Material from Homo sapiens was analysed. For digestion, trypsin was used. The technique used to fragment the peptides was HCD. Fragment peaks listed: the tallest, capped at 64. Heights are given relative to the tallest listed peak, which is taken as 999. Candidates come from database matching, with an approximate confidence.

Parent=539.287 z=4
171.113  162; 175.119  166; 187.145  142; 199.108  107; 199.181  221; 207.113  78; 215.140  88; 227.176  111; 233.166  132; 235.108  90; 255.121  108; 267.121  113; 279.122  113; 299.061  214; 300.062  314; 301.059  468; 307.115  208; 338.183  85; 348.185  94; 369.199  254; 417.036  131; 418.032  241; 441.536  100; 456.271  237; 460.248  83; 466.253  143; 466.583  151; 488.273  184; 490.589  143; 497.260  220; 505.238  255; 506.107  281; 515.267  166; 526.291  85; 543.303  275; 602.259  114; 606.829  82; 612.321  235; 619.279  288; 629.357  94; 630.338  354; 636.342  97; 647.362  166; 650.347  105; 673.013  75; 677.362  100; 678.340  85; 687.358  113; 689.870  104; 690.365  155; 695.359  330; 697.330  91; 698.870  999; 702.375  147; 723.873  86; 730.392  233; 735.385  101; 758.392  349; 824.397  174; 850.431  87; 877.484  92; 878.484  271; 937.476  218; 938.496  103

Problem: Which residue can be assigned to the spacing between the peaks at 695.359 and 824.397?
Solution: The distance between the peaks is 129.038, which fits the residue mass of glutamate (E), 129.043.

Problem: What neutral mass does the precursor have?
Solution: The value is 2153.119 Da, the product of (m/z − 1.00728) and 4.

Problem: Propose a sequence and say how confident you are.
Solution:
#1 RWLSSQPSFKLEPTQGHR | 0.99

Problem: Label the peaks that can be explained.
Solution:
| m/z | ion |
|---|---|
| 175.119 | y1 |
| 369.199 | y3 |
| 497.260 | y4 |
| 695.359 | y6 |
| 348.185 | y6²⁺ |
| 824.397 | y7 |
| 937.476 | y8 |
| 606.829 | y10²⁺ |
| 650.347 | y11²⁺ |
| 698.870 | y12²⁺ |
| 466.253 | y12³⁺ |
| 456.271 | b3 |
| 543.303 | b4 |
| 630.338 | b5 |
| 758.392 | b6 |
| 730.392 | b12²⁺ |
| 678.340 | y6-NH3 |
| 460.248 | y8-H2O²⁺ |
| 689.870 | y12-H2O²⁺ |
| 690.365 | y12-NH3²⁺ |
| 612.321 | b5-H2O |
| 171.113 | internal PT-CO |
| 199.108 | internal PT |
| 207.113 | internal SF-CO |
| 235.108 | internal SF |
| 466.583 | y12³⁺ 13C |

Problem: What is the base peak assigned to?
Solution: Ion y12²⁺ is the peak at m/z 698.870: the last 12 residues (PSFKLEPTQGHR), charge 2+.

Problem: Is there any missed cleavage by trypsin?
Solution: 2: after R1 and K10.